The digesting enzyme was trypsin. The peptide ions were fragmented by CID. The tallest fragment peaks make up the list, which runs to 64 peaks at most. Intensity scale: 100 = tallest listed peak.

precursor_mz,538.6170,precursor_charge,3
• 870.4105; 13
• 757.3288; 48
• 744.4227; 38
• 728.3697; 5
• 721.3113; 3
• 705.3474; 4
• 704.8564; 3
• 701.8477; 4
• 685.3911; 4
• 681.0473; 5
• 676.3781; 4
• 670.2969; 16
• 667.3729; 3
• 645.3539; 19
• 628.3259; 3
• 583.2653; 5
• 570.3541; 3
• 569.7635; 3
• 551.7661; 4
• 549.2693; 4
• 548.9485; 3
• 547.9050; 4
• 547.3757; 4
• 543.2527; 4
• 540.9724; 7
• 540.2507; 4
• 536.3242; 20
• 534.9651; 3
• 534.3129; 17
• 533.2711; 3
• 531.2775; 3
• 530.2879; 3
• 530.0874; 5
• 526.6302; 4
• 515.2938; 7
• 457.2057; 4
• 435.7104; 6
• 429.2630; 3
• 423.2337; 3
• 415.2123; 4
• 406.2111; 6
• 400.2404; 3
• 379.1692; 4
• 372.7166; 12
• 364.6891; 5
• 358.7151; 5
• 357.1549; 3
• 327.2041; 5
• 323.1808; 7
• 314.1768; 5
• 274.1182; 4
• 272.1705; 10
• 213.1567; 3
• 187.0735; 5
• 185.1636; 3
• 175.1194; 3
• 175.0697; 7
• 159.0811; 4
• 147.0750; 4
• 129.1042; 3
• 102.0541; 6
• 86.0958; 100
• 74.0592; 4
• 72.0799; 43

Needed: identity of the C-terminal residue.
The residue is arginine (R).

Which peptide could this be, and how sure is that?
SSKITQVISSC[+57.0215]FTR
Reliability: confident, 99%

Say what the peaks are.
y1 175.1194; y3 423.2337; y4 583.2653; y5 670.2969; y6 757.3288; y6++ 379.1692; y7 870.4105; y7++ 435.7104; y9++ 549.2693; b2 175.0697; b6 645.3539; b6++ 323.1808; b7 744.4227; b7++ 372.7166; b8++ 429.2630; y3-NH3 406.2111; b6-NH3 628.3259; b6-H2O++ 314.1768; a2 147.0750; imm V 72.0799; imm T 74.0592; imm L/I 86.0958